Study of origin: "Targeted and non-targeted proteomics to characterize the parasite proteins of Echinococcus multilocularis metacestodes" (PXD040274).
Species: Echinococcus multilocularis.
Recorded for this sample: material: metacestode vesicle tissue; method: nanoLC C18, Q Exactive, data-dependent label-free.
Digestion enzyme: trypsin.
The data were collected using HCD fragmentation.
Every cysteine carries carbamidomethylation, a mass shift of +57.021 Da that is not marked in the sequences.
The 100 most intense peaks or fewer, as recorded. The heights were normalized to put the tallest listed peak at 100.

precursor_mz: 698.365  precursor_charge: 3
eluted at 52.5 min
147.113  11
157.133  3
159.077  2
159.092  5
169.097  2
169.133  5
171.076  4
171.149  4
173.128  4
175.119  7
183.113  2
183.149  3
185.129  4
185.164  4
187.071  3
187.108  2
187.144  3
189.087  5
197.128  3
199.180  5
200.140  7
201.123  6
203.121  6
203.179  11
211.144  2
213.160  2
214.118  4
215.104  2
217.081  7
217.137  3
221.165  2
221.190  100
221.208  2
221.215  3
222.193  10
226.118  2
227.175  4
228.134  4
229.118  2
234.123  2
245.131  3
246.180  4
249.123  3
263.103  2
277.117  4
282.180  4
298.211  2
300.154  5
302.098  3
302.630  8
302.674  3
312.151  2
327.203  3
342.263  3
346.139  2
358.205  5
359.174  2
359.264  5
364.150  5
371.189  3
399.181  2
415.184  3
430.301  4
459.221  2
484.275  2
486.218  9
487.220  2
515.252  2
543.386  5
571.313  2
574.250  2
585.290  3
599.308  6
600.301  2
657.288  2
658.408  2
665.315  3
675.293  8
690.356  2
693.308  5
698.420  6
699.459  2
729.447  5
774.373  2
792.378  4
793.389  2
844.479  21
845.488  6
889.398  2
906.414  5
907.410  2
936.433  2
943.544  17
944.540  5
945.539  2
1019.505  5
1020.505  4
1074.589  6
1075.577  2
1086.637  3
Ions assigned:
147.113	y1+ +K
246.180	y2+ +V
359.264	y3+ +L
430.301	y4+ +A
543.386	y5+ +L
658.408	y6+ +D
729.447	y7+ +A
844.479	y8+ +D
943.544	y9+ +V
1074.589	y10+ +M
217.081	b2+ +TD
364.150	b3+ +F
693.308	b6+ +ESL
792.378	b7+ +V
906.414	b8+ +N
1019.505	b9+ +L
346.139	b3-H2O+
675.293	b6-H2O+
774.373	b7-H2O+
889.398	b8-NH3+
189.087	a2+
665.315	a6+
298.211	int LAL
300.154	int ADL
302.098	int DAD
327.203	int LVN
359.174	int NLM
371.189	int ADLA
415.184	int DADL
845.488	y8+ M+1
907.410	b8+ M+1
944.540	y9+ M+1
945.539	y9+ M+2
1020.505	b9+ M+1
Assignment: TDFESLVNLMVDADLALVK
Confidence: almost certain, 99%
Intensity explained: 34%; Cleavages seen: 15 of 18; Protein match: GDP-mannose 4,6-dehydratase (EmuJ_000690100, A0A068YAZ6); Neutral mass: 2092.073 Da